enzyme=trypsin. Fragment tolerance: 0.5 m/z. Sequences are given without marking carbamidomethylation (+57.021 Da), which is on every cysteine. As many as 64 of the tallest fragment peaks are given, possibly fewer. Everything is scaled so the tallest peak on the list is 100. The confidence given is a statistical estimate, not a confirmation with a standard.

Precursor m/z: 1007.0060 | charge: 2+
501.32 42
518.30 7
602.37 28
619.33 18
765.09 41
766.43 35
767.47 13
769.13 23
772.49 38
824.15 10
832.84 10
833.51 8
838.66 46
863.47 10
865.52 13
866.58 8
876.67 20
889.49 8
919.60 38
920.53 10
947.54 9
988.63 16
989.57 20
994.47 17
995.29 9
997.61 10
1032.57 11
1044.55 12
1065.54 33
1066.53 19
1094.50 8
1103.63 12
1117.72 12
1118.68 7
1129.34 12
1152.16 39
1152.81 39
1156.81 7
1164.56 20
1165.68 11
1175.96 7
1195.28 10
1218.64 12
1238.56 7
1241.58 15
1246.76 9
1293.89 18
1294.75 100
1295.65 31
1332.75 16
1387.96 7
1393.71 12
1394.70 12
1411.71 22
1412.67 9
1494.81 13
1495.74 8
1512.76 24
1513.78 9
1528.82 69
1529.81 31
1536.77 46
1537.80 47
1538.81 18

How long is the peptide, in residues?
The peptide has 18 residues.

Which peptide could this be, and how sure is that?
  SSYFPVNDALFGLTPEQK (99%)

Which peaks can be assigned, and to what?
- 1528.82: y14
- 838.66: y15++
- 501.32: y4
- 765.09: y14++
- 919.60: y8
- 772.49: y7
- 1529.81: y14 isotope
- 602.37: y5
- 1512.76: b14
- 1411.71: b13
- 1332.75: y12
- 1241.58: b11
- 1494.81: b14-H2O
- 1393.71: b13-H2O
- 1218.64: y11
- 1103.63: y10
- 1032.57: y9
- 920.53: y8 isotope
- 1412.67: b13 isotope
- 1513.78: b14 isotope
- 1094.50: b10

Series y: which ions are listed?
y4, y5, y7, y8, y9, y10, y11, y12, y14 and y15.

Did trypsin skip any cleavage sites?
There are none.